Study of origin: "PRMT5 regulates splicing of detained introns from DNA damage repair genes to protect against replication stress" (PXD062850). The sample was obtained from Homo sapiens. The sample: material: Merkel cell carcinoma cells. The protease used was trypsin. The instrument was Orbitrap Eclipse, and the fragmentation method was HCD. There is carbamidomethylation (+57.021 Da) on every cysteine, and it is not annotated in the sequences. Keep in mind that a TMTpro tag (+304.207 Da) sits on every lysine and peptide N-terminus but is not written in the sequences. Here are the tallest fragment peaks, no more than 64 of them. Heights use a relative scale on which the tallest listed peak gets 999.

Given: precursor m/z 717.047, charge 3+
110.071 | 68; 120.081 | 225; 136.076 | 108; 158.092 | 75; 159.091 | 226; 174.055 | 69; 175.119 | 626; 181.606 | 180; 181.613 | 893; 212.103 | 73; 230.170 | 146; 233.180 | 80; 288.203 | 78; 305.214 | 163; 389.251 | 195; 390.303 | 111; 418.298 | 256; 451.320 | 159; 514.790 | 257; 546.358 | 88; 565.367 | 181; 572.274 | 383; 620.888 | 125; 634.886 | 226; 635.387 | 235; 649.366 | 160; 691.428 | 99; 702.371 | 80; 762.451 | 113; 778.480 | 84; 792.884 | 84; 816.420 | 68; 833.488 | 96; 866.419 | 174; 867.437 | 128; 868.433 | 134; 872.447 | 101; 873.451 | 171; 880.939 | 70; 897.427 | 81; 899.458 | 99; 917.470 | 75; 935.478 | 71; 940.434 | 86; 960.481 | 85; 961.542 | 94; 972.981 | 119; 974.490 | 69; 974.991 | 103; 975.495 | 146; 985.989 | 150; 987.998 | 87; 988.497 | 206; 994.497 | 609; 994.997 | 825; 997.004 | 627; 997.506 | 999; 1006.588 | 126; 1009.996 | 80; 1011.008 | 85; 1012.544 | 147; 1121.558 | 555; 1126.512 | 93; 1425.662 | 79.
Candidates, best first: {"LFVGGLDWSTTQETLR and a sodium ion in place of a proton (+21.982 Da), position not fixed by the fragments": "90%"}
From protein: DAZ-associated protein 1 (DAZAP1, Q96EP5); Residues: 12-27; Organism: Homo sapiens; Precursor neutral mass: 2148.119 Da
Marked peaks:
110.071 | 68 ?; 120.081 | 225 immonium F; 136.076 | 108 ?; 158.092 | 75 y1-NH3; 159.091 | 226 immonium W; 174.055 | 69 ?; 175.119 | 626 y1; 181.606 | 180 ?; 181.613 | 893 ?; 212.103 | 73 ?; 230.170 | 146 ?; 233.180 | 80 ?; 288.203 | 78 y2; 305.214 | 163 tag ion; 389.251 | 195 y3; 390.303 | 111 a1; 418.298 | 256 b1; 451.320 | 159 ?; 514.790 | 257 ?; 546.358 | 88 ?; 565.367 | 181 b2; 572.274 | 383 ?; 620.888 | 125 ?; 634.886 | 226 ?; 635.387 | 235 ?; 649.366 | 160 ?; 691.428 | 99 ?; 702.371 | 80 ?; 762.451 | 113 ?; 778.480 | 84 b5; 792.884 | 84 y14²⁺; 816.420 | 68 ?; 833.488 | 96 ?; 866.419 | 174 y15²⁺; 867.437 | 128 ?; 868.433 | 134 ?; 872.447 | 101 ?; 873.451 | 171 ?; 880.939 | 70 ?; 897.427 | 81 ?; 899.458 | 99 ?; 917.470 | 75 y8-H2O; 935.478 | 71 y8; 940.434 | 86 ?; 960.481 | 85 ?; 961.542 | 94 ?; 972.981 | 119 ?; 974.490 | 69 ?; 974.991 | 103 ?; 975.495 | 146 ?; 985.989 | 150 ?; 987.998 | 87 ?; 988.497 | 206 ?; 994.497 | 609 ?; 994.997 | 825 ?; 997.004 | 627 ?; 997.506 | 999 ?; 1006.588 | 126 ?; 1009.996 | 80 ?; 1011.008 | 85 ?; 1012.544 | 147 ?; 1121.558 | 555 y9; 1126.512 | 93 ?; 1425.662 | 79 ?.